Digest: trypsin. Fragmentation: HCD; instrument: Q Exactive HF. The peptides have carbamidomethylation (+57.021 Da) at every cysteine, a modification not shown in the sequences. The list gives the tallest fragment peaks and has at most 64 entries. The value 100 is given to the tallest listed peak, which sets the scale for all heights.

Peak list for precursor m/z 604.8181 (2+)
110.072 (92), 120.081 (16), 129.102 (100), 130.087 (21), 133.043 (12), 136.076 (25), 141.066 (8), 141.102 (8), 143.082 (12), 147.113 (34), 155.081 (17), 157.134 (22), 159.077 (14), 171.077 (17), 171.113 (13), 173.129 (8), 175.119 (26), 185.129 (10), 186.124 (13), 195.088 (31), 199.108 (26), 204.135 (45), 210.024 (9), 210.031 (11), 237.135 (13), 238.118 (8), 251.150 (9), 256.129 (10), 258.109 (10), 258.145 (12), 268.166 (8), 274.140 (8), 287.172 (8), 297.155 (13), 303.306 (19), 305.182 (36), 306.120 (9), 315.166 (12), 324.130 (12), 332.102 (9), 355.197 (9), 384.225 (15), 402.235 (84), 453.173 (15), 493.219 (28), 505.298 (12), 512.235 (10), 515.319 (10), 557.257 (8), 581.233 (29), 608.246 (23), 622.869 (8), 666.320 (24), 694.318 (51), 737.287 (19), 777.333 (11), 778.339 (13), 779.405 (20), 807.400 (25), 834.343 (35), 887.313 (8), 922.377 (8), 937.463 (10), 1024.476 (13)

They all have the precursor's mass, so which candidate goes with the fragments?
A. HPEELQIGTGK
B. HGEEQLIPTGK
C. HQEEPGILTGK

B fits best. Matched b and y ions per candidate: 3 for A, 11 for B and 3 for C.

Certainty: 99%
Annotation: 147.11 -> y(1), 204.14 -> y(2), 305.18 -> y(3), 402.24 -> y(4), 515.32 -> y(5), 195.09 -> b(2), 324.13 -> b(3), 453.17 -> b(4), 581.23 -> b(5), 694.32 -> b(6), 807.40 -> b(7), 129.10 -> y(1)-H2O, 130.09 -> y(1)-NH3, 186.12 -> y(2)-H2O, 287.17 -> y(3)-H2O, 384.23 -> y(4)-H2O, 306.12 -> b(3)-H2O, 666.32 -> a(6), 779.41 -> a(7), 141.07 -> int. TG-H2O, 159.08 -> int. TG, 171.11 -> int. PT-CO, 199.11 -> int. PT, 238.12 -> int. PTG-H2O, 256.13 -> int. PTG, 258.11 -> int. EQ, 110.07 -> H immonium
Further peaks fit a co-eluting peptide: KNCGYPGISPEDCASR, charge 3, m/z 604.27; its peaks: 175.12 -> y(1), 493.22 -> y(4), 608.25 -> y(5), 737.29 -> y(6), 777.33 -> b(7), 834.34 -> y(7)